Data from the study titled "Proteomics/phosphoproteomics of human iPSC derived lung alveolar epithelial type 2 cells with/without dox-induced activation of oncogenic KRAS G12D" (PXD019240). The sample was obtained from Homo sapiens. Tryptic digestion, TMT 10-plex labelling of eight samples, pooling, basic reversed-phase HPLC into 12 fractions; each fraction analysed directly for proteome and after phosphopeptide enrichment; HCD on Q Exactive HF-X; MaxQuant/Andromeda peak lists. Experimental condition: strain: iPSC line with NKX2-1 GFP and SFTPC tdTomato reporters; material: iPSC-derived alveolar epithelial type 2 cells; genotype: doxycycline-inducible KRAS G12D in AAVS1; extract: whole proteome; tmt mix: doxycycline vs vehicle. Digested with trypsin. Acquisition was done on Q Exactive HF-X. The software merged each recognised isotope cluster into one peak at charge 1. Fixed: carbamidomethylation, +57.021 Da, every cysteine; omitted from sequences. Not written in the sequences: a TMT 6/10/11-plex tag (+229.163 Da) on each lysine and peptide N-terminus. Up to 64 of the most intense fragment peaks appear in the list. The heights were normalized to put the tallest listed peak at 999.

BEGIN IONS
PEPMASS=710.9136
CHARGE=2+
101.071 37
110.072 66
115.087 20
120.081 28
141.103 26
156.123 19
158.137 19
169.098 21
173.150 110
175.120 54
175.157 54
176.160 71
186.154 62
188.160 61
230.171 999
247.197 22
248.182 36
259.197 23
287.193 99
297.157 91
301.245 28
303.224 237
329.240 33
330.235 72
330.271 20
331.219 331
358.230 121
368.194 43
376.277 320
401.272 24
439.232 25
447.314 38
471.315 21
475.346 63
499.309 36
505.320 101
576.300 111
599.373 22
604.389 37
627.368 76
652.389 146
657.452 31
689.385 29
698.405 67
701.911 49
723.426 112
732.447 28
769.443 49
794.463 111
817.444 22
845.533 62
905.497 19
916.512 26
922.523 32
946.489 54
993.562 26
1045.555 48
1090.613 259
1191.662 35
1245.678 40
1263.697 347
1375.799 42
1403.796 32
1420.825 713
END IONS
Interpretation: TPAQAAFEK, probability 0.99
PTMs: only the fixed ones; Molecular formula: C59[13C]8H107N13[15N]2O18; Intensity explained: 66%; Cleavages seen: 8 of 8; Organism: Homo sapiens; Residues whose order the peaks leave open: none
Marked peaks: tag ion (230.171), precursor (1420.825), b1 (331.219), y1 (376.277), y8 (1090.613), a1 (303.224), y3 (652.389), y4 (723.426), y5 (794.463), y2 (505.320), internal PAQ (297.157), b4 (627.368), b5 (698.405), b6 (769.443), precursor-H2O^2+ (701.911), b8 (1045.555), internal PAQA (368.194), imm Q (101.071), b3 (499.309), y6 (922.523), imm F (120.081), b7 (916.512), y7 (993.562), internal PAQAA (439.232), a4 (599.373), a3 (471.315), y6-NH3 (905.497)